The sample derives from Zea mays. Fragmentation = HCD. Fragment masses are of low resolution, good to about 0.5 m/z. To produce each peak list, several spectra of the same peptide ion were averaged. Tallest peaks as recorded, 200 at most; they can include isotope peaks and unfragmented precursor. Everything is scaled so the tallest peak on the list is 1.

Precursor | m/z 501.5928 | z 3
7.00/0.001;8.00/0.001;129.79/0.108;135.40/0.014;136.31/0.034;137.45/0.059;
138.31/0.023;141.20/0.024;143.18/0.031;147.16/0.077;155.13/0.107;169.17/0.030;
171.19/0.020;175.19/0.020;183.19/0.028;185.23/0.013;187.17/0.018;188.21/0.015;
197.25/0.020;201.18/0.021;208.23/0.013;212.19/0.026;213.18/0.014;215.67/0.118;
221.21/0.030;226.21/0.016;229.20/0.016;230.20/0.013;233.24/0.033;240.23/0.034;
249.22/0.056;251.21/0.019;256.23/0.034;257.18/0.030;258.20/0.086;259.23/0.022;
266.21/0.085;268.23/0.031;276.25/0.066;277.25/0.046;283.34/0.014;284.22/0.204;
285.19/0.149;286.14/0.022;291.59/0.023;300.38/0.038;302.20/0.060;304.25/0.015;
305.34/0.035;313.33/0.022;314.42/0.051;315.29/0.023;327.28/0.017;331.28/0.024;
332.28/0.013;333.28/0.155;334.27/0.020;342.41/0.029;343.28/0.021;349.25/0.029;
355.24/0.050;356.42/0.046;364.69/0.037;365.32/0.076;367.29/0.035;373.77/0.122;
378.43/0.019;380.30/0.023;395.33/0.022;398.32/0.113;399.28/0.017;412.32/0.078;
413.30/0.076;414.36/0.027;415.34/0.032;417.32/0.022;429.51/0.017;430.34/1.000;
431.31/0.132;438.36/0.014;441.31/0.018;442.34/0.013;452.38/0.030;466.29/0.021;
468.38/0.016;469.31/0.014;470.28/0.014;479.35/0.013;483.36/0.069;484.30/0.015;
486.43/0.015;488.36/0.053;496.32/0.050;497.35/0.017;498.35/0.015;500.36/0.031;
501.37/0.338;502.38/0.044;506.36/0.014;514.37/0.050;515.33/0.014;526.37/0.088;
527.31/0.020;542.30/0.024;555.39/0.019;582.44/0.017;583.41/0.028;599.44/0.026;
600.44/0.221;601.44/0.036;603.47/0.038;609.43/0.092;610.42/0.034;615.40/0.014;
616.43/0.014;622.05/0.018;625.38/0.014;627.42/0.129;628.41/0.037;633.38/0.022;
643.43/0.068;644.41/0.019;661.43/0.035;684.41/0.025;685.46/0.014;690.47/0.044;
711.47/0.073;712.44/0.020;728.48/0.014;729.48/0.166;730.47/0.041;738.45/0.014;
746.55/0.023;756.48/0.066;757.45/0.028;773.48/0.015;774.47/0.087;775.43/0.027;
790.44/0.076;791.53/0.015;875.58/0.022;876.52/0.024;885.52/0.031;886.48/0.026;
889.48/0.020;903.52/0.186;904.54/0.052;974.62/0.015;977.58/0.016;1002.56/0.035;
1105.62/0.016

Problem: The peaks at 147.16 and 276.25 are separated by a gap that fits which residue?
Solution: Subtraction gives 129.09, which matches the residue mass of glutamate (E) (129.04).

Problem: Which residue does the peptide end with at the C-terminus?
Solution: Lysine, i.e. K.

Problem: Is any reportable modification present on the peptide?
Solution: No.

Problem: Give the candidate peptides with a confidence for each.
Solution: IFHQTFEVAPGEK
Assignment confidence: confident

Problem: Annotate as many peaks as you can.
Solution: y1 147.16 | y4^2 215.67 | a2 233.24 | y2-18 258.20 | y2 276.25 | y3 333.28 | y7^2 365.32 | b3-18 380.30 | b3 398.32 | b3+i 399.28 | y4-18 412.32 | y4 430.34 | y4+i 431.31 | b7^2 452.38 | y5-18 483.36 | y5-18+i 484.30 | b4 526.37 | b4+i 527.31 | y6 600.44 | y6+i 601.44 | b5-18 609.43 | b5 627.42 | b5+i 628.41 | y7 729.48 | y7+i 730.47 | b6-18 756.48 | b6 774.47 | b6+i 775.43 | y8 876.52 | b7-18 885.52 | b7 903.52 | b7+i 904.54 | b8 1002.56

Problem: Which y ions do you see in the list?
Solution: y1, y2, y3, y4, y6, y7 and y8.

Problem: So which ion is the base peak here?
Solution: m/z 430.34 is assigned as y4, that is, the last 4 residues (PGEK), charge 1+.